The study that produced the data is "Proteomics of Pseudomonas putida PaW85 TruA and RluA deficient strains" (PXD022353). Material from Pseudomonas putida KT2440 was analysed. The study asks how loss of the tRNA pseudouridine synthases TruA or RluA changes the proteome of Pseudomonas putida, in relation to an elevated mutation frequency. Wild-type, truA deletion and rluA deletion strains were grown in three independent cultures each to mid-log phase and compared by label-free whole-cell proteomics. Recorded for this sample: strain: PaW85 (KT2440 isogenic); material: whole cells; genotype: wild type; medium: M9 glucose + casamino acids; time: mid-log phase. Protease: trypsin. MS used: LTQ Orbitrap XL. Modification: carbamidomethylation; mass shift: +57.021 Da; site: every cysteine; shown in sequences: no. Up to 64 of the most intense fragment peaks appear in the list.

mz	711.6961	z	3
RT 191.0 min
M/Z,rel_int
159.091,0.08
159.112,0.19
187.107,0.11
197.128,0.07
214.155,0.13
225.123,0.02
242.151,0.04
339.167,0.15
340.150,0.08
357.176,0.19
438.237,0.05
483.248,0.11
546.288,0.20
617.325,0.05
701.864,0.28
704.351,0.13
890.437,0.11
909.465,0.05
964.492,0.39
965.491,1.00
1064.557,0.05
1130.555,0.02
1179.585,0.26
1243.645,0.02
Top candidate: SVEPPHPWSLIWSAPSTGGK (0.90)
Modified residues: none
Mass error: -1.2 ppm
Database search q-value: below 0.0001
Source protein: Outer membrane siderophore receptor (PP_4137, Q88FF9)
Position in protein: 456-475
Order not shown by the fragments: S1-V2, P4-L10, S16-G18, G19-K20
Annotation: 965.491 (b18++) | 546.288 (y6) | 159.112 (a2) | 357.176 (int APST) | 704.351 (y8) | 187.107 (b2) | 890.437 (y9) | 159.091 (imm(W)) | 909.465 (y17++) | 617.325 (y7) | 1130.555 (b10) | 225.123 (y5++) | 1243.645 (b11)